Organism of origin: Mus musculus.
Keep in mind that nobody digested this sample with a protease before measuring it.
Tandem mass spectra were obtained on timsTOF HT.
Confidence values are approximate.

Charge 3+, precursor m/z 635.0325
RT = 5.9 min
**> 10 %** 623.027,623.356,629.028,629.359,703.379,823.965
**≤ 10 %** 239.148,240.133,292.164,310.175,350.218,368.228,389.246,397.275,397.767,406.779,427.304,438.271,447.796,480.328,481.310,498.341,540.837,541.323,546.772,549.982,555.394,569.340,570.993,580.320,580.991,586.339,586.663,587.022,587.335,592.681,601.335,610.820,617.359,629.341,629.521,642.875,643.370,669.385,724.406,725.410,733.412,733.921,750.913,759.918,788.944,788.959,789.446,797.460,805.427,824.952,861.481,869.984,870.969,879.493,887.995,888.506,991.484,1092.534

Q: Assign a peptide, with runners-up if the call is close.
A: QKKLGKKTGEGFYKYK, secure

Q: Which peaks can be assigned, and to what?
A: y2 = 310.175; y3 = 438.271; y4 = 601.335; y6 = 805.427; y8 = 991.484; y9 = 1092.534; y9++ = 546.772; y10++ = 610.820; y12++ = 703.379; y13++ = 759.918; y14++ = 823.965; b4 = 498.341; b13++ = 733.412; b14++ = 797.460; y2-H2O = 292.164; y13-H2O++ = 750.913; y15-NH3++ = 879.493; b2-H2O = 239.148; b2-NH3 = 240.133; b3-NH3 = 368.228; b4-H2O = 480.328; b4-NH3 = 481.310; b7-H2O++ = 397.275; b7-NH3++ = 397.767; b8-H2O++ = 447.796; b10-H2O++ = 540.837; b10-NH3++ = 541.323; b11-H2O++ = 569.340; b12-H2O++ = 642.875; b12-NH3++ = 643.370; b13-H2O++ = 724.406; b14-NH3++ = 788.944; b15-H2O++ = 869.984; parent-H2O+++ = 629.028; parent-NH3+++ = 629.359; internal KKLG = 427.304; b14-NH3++ iso1 = 789.446

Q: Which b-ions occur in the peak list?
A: b4, b13 and b14.

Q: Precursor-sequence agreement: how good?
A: Referenced to the computed m/z of 635.0315, the error is +1.5 ppm.

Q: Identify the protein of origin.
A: Hydroxyacyl-coenzyme A dehydrogenase, mitochondrial (Hadh, Q61425), residues 299 to 314.